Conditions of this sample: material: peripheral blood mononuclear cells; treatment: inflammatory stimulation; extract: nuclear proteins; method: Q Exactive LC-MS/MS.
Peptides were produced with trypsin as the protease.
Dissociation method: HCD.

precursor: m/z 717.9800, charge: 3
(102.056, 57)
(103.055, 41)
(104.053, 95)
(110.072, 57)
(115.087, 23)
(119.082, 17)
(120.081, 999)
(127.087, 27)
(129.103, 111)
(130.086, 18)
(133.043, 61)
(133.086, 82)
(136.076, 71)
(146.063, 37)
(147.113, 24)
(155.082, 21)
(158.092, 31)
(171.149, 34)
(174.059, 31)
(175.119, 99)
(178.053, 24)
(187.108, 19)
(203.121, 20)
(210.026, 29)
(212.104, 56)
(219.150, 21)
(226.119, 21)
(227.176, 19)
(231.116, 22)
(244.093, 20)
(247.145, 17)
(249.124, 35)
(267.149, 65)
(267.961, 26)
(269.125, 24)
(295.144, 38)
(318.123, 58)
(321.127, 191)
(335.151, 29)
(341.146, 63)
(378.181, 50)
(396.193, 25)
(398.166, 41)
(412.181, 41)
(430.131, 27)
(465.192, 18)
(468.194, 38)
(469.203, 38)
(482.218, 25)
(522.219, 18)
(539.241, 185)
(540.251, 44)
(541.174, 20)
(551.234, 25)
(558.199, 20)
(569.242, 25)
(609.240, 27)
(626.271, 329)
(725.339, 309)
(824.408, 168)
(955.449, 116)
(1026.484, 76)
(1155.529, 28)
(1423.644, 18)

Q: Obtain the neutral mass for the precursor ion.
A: Subtract 1.00728 from the m/z and multiply the result by 3: 2150.918 Da.

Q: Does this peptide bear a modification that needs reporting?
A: Yes, the peptide carries acetylation on the N-terminus, carbamidomethylation on C5 and carbamidomethylation on C17.

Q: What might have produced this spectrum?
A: [Acetyl]-MFFTC[Carbamidomethyl]GPNEAMVVSGFC[Carbamidomethyl]R (good)

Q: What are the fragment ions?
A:
102.056 immonium E
104.053 immonium M
120.081 immonium F
127.087 int GP-CO
133.043 immonium C(cam)
146.063 a1
155.082 int GP
158.092 y1-NH3
174.059 b1
175.119 y1
187.108 int VS
203.121 int MV-CO
212.104 int PN
231.116 int MV
244.093 int NE
249.124 int FT
267.149 int FF-CO
269.125 int GPN
295.144 int FF
318.123 y2-NH3
321.127 b2
335.151 y2
341.146 int PNE
378.181 int FFT-H2O
396.193 int FFT
398.166 int GPNE
412.181 int PNEA
465.192 y3-NH3
468.194 b3
482.218 y3
539.241 y4
551.234 b4-H2O
569.242 b4
609.240 y5-NH3
626.271 y5
725.339 y6
824.408 y7
955.449 y8
1026.484 y9
1155.529 y10
1423.644 y13

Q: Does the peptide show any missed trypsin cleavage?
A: No missed cleavages.

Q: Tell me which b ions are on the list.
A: b1, b2, b3 and b4.

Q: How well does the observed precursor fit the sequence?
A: Since the calculated m/z is 717.9755, the error works out to +6.3 ppm.

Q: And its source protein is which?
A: Flotillin-1 (FLOT1, O75955), residues 1 to 18.